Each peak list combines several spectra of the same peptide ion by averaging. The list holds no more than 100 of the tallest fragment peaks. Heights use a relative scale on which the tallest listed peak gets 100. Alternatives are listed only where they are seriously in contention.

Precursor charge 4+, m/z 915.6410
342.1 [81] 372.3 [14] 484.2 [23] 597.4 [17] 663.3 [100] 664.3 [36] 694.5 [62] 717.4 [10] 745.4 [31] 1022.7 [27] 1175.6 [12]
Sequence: HNAPNEVPDEAAEGES(+79.97)DS(+79.97)EDEAALVDNPPKKPK (about even, 60%); another sequence or form (about even, 40%)
Peaks accounted for: b6 663.3 | y6 694.5 | b6+i 664.3 | b7-NH3 745.4 | y9 1022.7 | y5 597.4 | y3 372.3

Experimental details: The sample material stems from Zea mays. Spectra were acquired by HCD fragmentation. MS2 resolution: low (0.5 m/z tolerance).